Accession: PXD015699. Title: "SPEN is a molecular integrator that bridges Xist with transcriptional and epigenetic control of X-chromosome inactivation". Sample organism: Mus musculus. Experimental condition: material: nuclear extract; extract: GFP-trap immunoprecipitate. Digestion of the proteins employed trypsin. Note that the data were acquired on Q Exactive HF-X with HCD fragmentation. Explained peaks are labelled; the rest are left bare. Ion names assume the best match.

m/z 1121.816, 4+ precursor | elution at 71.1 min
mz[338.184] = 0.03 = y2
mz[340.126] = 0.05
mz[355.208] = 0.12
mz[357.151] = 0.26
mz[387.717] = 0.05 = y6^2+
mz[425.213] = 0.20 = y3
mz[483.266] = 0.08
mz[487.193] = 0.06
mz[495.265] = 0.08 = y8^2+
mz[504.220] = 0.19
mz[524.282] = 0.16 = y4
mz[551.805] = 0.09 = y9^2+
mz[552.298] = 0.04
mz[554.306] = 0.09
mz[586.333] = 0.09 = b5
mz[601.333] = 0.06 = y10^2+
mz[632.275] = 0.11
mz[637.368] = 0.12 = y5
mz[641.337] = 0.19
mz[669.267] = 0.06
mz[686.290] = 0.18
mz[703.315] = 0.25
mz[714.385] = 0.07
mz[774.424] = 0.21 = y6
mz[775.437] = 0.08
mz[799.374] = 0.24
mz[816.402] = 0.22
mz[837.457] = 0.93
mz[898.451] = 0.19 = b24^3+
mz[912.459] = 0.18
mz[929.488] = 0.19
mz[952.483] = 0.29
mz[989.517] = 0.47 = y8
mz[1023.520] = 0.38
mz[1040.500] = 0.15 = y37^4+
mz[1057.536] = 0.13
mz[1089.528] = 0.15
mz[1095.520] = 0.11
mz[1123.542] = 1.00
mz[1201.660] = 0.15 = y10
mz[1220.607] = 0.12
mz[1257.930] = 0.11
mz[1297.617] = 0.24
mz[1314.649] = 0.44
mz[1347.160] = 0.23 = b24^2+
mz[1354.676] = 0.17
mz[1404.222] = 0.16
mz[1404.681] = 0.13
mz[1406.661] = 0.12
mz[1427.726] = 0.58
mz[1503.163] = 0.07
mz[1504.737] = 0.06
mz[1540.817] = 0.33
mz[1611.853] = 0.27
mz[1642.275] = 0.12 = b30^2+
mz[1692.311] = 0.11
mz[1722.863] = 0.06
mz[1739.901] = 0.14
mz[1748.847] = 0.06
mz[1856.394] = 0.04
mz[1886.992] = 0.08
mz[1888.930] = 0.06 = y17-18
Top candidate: VLLMELEEARGNHVIRDEEVSSADISSSSEVISQHLVSYR
Reliability: high, 90%
Modifications: none
Molecular formula: C190H311N55O68S
Monoisotopic mass: 4483.2289 Da
Bond coverage: 11 of 39
Measured neutral mass: 4483.235 Da
Residues whose order the peaks leave open: V1-L3, M4-E5, L6-D24, I25-E30, S33-Q34, Y39-R40